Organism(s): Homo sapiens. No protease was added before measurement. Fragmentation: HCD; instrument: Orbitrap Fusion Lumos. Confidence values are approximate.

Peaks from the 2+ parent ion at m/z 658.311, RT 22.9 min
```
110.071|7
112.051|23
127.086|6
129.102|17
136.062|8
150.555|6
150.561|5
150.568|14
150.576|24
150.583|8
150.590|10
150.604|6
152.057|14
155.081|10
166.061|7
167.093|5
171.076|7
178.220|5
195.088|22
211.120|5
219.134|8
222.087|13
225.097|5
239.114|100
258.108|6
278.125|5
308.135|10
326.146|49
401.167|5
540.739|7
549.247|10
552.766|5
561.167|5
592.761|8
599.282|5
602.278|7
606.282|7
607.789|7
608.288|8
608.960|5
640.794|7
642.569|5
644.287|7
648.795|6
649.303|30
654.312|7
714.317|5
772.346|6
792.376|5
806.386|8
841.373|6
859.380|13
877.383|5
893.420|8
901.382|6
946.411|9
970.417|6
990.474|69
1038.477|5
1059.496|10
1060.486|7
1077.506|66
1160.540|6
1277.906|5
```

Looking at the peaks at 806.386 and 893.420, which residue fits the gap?
Gap 87.034: serine (S), residue mass 87.032.

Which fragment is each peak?
219.13 -> y2 +SI; 806.39 -> y7; 893.42 -> y8 +S; 990.47 -> y9 +P; 1077.51 -> y10 +S; 607.79 -> y11++ +H; 239.11 -> b2 +TH; 326.15 -> b3 +S; 549.25 -> b10++; 592.76 -> b11++ +S; 1059.50 -> y10-H2O; 1060.49 -> y10-NH3; 308.14 -> b3-H2O; 211.12 -> a2; 649.30 -> precursor-H2O++; 225.10 -> HS internal; 258.11 -> EQ internal; 644.29 -> PSSKDE internal; 110.07 -> imm. H; 608.29 -> y11++ isotope

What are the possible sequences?
THSPSSKDEQSI, probability 99%